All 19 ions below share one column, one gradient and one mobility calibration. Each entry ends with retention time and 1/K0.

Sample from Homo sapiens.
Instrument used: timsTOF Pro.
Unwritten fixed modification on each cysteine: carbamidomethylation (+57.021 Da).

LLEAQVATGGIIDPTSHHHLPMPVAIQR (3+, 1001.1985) RT 69.7 min; 1/K0 = 1.165
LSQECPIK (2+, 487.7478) RT 24.0 min; 1/K0 = 0.814
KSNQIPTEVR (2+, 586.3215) RT 20.7 min; 1/K0 = 0.912
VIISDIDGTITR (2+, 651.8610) RT 57.7 min; 1/K0 = 0.975
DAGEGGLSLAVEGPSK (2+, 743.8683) RT 53.0 min; 1/K0 = 0.990
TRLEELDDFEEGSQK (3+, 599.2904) RT 47.6 min; 1/K0 = 0.870
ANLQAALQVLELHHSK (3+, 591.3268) RT 61.6 min; 1/K0 = 0.861
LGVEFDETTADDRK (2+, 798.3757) RT 40.6 min; 1/K0 = 1.047
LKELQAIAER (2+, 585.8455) RT 34.8 min; 1/K0 = 0.939
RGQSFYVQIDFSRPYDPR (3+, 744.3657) RT 62.1 min; 1/K0 = 0.941
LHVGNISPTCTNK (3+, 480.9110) RT 30.6 min; 1/K0 = 0.779
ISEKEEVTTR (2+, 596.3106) RT 17.2 min; 1/K0 = 0.906
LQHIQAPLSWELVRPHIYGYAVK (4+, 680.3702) RT 70.5 min; 1/K0 = 0.942
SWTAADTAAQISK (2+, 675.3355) RT 43.9 min; 1/K0 = 0.968
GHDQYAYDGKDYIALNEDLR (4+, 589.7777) RT 51.5 min; 1/K0 = 0.880
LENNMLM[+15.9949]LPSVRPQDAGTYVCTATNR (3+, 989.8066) RT 70.8 min; 1/K0 = 1.084
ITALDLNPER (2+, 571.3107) RT 50.7 min; 1/K0 = 0.880
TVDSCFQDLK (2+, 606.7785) RT 41.9 min; 1/K0 = 0.920
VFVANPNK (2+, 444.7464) RT 24.4 min; 1/K0 = 0.827